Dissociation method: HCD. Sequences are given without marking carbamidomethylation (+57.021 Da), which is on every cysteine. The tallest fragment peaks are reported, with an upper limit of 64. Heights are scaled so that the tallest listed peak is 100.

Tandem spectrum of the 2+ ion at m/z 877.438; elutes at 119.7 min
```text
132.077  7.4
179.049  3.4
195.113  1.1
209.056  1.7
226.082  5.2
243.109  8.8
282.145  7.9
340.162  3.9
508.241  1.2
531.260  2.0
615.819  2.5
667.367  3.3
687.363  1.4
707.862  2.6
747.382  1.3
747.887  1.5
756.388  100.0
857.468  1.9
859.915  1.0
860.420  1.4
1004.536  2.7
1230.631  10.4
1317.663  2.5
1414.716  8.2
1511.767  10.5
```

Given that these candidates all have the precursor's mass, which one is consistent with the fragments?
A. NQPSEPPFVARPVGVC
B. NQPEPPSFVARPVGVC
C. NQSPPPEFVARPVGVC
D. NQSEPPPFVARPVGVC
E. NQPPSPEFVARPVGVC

Which one? E, NQPPSPEFVARPVGVC.

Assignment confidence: very high, 99%
Ion assignments: 756.39 -> y14++, 1511.77 -> y14, 1230.63 -> y11, 243.11 -> b2, 1414.72 -> y13, 282.15 -> internal PPS, 226.08 -> b2-NH3, 340.16 -> b3, 179.05 -> y1, 1004.54 -> y9, 707.86 -> y13++, 615.82 -> y11++, 1317.66 -> y12, 531.26 -> y5, 857.47 -> y8, 747.89 -> y14-H2O++ isotope, 687.36 -> y6, 747.38 -> y14-H2O++, 508.24 -> internal PPSPE, 195.11 -> internal PP